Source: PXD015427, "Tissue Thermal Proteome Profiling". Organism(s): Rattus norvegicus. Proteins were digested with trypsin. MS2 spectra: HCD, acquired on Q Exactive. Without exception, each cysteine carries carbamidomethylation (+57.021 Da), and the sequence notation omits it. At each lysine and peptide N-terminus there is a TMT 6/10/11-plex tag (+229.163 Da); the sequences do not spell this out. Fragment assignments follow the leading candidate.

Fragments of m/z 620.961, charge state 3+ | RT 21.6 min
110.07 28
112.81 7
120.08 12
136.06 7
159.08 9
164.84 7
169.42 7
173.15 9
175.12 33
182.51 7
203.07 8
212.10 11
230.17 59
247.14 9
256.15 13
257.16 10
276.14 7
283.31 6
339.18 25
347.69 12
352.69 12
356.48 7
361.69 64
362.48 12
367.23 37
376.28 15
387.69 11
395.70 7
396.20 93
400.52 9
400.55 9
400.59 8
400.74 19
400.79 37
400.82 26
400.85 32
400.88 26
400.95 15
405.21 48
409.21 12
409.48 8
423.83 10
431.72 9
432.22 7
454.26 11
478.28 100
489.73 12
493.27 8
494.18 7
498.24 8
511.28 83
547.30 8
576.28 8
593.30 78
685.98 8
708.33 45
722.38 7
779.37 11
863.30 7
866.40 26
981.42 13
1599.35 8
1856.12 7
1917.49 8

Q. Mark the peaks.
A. y1 at 175.12 | y4 at 478.28 | y5 at 593.30 | y6 at 708.33 | y7 at 779.37 | y8 at 866.40 | y9 at 981.42 | b1 at 367.23 | b2 at 454.26 | b3 at 511.28 | b3²⁺ at 256.15 | b5 at 722.38 | b5²⁺ at 361.69 | b6²⁺ at 405.21 | b8²⁺ at 498.24 | y2-NH3 at 257.16 | y5-NH3 at 576.28 | b3-H2O at 493.27 | b3-H2O²⁺ at 247.14 | b5-H2O²⁺ at 352.69 | b6-H2O²⁺ at 396.20 | b7-H2O²⁺ at 431.72 | b7-NH3²⁺ at 432.22 | b8-NH3²⁺ at 489.73 | internal SA at 159.08 | internal DS at 203.07 | internal PN at 212.10 | immonium H at 110.07 | immonium F at 120.08 | whole tag at 230.17

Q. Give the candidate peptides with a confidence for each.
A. HSGPNSADSAN[+0.9840]DGFVR [confident]

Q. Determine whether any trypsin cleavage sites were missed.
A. Zero missed sites.